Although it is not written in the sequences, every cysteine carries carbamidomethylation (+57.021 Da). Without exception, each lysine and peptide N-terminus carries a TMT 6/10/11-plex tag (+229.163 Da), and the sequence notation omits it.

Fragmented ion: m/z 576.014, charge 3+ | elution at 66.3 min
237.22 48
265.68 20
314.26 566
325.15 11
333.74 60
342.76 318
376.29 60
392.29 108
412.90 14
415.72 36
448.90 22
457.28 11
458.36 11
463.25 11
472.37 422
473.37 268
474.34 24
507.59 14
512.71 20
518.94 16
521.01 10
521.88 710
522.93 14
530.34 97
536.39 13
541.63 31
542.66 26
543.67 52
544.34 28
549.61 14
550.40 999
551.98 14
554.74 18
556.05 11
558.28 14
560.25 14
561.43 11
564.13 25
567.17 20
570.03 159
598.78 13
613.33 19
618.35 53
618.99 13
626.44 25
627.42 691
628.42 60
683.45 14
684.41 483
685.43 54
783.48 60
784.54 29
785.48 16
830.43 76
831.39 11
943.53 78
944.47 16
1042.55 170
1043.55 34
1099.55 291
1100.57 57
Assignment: NISSAQIVGPGPK
ID confidence: 0.99
Monoisotopic mass: 1725.0191 Da
Share of listed intensity explained: 86%
Bond coverage: 8 of 12
From protein: IST1 homolog (IST1, P53990)
Stretches of unproven order: N1-S3, S4-Q6
Identified fragments:
ion	m/z
y1	376.29
y2(2+)	237.22
y3	530.34
y4	627.42
y4(2+)	314.26
y5	684.41
y5(2+)	342.76
y6	783.48
y6(2+)	392.29
y7(2+)	448.90
b3	544.34
b6	830.43
b6(2+)	415.72
b7	943.53
b7(2+)	472.37
b8	1042.55
b8(2+)	521.88
b9	1099.55
b9(2+)	550.40
y11-H2O(2+)	626.44
b11-H2O(2+)	618.35
prec-H2O(3+)	570.03
y4+i	628.42
y6+i	784.54
b6+i	831.39
b7+i	944.47
b8+i	1043.55
b9+i	1100.57

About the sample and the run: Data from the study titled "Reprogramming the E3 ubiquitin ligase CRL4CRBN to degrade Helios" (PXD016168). Sample origin: Homo sapiens. Protease used: trypsin. The spectra come from Orbitrap Fusion Lumos, and fragmentation was by CID. Fragment masses are of low resolution, good to about 0.5 m/z.